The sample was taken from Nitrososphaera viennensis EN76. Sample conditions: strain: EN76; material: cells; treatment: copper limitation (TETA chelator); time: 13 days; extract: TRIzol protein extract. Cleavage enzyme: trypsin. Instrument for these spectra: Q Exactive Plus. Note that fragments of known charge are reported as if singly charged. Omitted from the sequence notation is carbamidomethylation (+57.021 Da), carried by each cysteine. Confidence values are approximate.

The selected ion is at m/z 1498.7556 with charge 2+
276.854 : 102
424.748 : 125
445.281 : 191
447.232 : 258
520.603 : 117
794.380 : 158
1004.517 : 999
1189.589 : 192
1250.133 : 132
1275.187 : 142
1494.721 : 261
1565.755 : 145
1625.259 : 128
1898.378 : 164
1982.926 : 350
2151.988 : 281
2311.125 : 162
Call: LAFLIESAGLTGEEAASFGQPLAFESANR
Match confidence: 90%
Intensity explained: 64% | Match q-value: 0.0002 | Protein match: 3-hydroxy-3-methylglutaryl coenzyme A reductase (mvaA, A0A060HJ69) | Species: Nitrososphaera viennensis | Observed mass: 2995.497 Da | Stretches of unproven order: L1-L4, I5-A8, G9-E14, A16-F18, G19-Q20, P21-L22, A23-E25, S26-R29
Peaks accounted for:
276.854 : 102 (unknown)
424.748 : 125 (unknown)
445.281 : 191 (b4)
447.232 : 258 (y4)
520.603 : 117 (unknown)
794.380 : 158 (y7)
1004.517 : 999 (y9)
1189.589 : 192 (y11)
1250.133 : 132 (unknown)
1275.187 : 142 (unknown)
1494.721 : 261 (y14)
1565.755 : 145 (y15)
1625.259 : 128 (unknown)
1898.378 : 164 (unknown)
1982.926 : 350 (unknown)
2151.988 : 281 (y21)
2311.125 : 162 (unknown)